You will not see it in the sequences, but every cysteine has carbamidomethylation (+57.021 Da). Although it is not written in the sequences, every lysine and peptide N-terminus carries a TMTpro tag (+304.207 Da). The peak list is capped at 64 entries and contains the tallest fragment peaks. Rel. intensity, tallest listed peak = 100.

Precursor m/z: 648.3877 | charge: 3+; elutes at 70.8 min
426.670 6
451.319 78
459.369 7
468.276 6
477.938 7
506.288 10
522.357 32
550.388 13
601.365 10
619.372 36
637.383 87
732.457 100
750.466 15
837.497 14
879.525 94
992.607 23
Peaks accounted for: 451.319 is y(1), 522.357 is y(2), 637.383 is y(3), 750.466 is y(4), 837.497 is y(5), 506.288 is b(2), 619.372 is b(3), 732.457 is b(4), 879.525 is b(5), 992.607 is b(6), 601.365 is b(3)-H2O
Assignment: NSILFLNSLDAK
ID confidence: 99%
Runners-up: none in contention
Chemical formula: C76[13C]14H149N17[15N]4O25 | Monoisotopic mass: 1942.1385 Da | Precursor mass error: +1.4 ppm | Share of listed intensity explained: 93% | From protein: DnaJ homolog subfamily C member 10 (DNAJC10, Q8IXB1) | Observed mass: 1942.141 Da | Order taken from the database: N1-S2

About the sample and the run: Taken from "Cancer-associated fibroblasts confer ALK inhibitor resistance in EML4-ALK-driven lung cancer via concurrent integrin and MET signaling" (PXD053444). Organism: Homo sapiens. The sample: run type: fraction series; extract: whole proteome (no phospho-enrichment); tmt channels: vehicle (DMSO) or ALK inhibitor (AL1), monoculture or coculture with fibroblasts, 4 replicates each; fraction: 01. The proteins underwent trypsin digestion. Instrument: Q Exactive.